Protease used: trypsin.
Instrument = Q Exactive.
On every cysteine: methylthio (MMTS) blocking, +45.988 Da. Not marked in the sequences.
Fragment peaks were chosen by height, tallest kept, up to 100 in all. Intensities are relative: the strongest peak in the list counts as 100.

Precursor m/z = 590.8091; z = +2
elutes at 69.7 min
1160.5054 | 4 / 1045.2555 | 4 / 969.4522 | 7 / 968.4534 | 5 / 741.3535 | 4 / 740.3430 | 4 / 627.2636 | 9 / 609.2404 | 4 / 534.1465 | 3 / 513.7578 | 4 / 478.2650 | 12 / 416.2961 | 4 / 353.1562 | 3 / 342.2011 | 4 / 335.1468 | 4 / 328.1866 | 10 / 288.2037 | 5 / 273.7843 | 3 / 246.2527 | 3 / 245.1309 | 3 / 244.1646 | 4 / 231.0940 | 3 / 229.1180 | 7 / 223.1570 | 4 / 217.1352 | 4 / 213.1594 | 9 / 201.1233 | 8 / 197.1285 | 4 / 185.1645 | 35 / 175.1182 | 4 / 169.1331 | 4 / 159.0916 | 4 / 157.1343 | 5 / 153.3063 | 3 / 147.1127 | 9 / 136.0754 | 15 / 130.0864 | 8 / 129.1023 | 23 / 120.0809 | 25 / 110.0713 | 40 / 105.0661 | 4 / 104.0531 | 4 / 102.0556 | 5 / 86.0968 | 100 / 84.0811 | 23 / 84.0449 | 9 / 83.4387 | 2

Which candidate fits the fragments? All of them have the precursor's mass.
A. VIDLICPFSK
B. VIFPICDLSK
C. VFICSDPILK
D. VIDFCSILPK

A

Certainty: very strong, 99%
Interpreted peaks: Imm-K-NH3 = 84.0811, Imm-L/I = 86.0968, Imm-F = 120.0809, y1-H2O = 129.1023, y1-NH3 = 130.0864, y1 = 147.1127, a2 = 185.1645, internal ID-CO = 201.1233, b2 = 213.1594, internal ID = 229.1180, b3 = 328.1866, internal IDL = 342.2011, y4 = 478.2650, y5 = 627.2636, y6 = 740.3430, y8 = 968.4534